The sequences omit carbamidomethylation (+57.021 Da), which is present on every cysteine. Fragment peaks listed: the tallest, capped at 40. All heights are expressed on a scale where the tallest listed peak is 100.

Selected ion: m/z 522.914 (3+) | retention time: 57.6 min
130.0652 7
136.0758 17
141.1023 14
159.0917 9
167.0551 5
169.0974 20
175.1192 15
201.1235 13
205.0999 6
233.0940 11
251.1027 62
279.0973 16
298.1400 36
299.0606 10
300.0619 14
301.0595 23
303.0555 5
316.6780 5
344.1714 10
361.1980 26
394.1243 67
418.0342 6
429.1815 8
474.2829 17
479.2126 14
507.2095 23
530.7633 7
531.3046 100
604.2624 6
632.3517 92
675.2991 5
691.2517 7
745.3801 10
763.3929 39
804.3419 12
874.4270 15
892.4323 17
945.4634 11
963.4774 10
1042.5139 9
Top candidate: N[Deamidated]YDIPAEMTGLWR, high
PTMs: deamidation on N1
Molecular formula: C70H103N17O22S
Calculated mass: 1565.7184 Da
Cleavages seen: 11 of 12
Species: Homo sapiens
Order taken from the database: N1-Y2
Ion assignments: {"531.3046": "y_4", "632.3517": "y_5", "394.1243": "b_3", "251.1027": "a_2", "763.3929": "y_6", "298.1400": "int PAE", "361.1980": "y_2", "507.2095": "b_4", "169.0974": "int PA", "474.2829": "y_3", "892.4323": "y_7", "136.0758": "imm(Y)", "279.0973": "b_2", "874.4270": "y_7-18", "175.1192": "y_1", "479.2126": "a_4", "141.1023": "int PA-28", "804.3419": "b_7", "945.4634": "y_8-18", "233.0940": "int MT", "344.1714": "y_2-17", "963.4774": "y_8", "745.3801": "y_6-18", "1042.5139": "y_9-18", "159.0917": "imm(W)", "429.1815": "int PAEM", "530.7633": "y_9^2+", "604.2624": "b_5", "205.0999": "int MT-28", "675.2991": "b_6", "316.6780": "y_5^2+"}

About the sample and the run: The sample comes from Homo sapiens. Cleavage enzyme: trypsin. Acquired with HCD fragmentation.